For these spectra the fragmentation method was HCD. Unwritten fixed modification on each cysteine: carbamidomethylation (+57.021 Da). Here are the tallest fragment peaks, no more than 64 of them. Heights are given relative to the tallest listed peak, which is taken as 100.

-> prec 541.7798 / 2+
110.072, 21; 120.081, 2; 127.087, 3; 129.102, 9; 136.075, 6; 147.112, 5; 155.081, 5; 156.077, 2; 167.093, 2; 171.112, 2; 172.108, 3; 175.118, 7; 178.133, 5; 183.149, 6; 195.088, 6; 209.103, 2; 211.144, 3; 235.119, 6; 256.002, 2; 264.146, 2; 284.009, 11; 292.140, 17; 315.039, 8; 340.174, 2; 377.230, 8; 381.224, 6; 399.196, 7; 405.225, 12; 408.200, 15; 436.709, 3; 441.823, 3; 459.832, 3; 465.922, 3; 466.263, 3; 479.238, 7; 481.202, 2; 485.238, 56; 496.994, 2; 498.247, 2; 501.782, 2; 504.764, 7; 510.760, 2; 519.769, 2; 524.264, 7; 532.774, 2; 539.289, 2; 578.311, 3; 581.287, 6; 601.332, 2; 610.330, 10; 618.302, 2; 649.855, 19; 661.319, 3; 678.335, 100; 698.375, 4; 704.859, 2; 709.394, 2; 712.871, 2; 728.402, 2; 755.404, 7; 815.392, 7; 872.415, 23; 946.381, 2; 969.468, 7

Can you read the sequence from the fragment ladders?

Precursor m/z = 541.7798, charge = 2+, neutral mass = 1081.545 Da.

Reading from the C-terminal end, the y series starts at water plus a proton (19.018):
y1 175.118: +156.100 = R
y3 524.264: +349.146 = a gap consistent with W + Y
y4 581.287: +57.023 = G
y5 678.335: +97.048 = P
y6 815.392: +137.057 = H
y7 872.415: +57.023 = G
y8 969.468: +97.053 = P
Whole peptide (MH+) minus the last y ion: 113.08 = L/I

b ions, from the N-terminus, starting at a proton (1.007):
b2 211.144: +210.137 = a gap consistent with L/I + P
b4 405.225: +194.081 = a gap consistent with G + H

Putting the steps together: LPGHPG{349.146}R. This is not a full sequence. Read L as L or I.

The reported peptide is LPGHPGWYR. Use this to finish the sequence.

349.146 Da is WY, whose residues add up to 349.143.
Calculated mass 1081.546 Da; observed 1081.545 Da.

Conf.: very strong
Fragment annotation:
mz,ion
175.12,y1
524.26,y3
581.29,y4
678.34,y5
815.39,y6
408.20,y6^2
872.42,y7
436.71,y7^2
969.47,y8
485.24,y8^2
211.14,b2
405.23,b4
183.15,a2
377.23,a4
532.77,p-H2O^2
127.09,internal PG-CO
155.08,internal PG
167.09,internal GH-CO
195.09,internal GH
235.12,internal HP
292.14,internal PGH
110.07,imm. H
136.08,imm. Y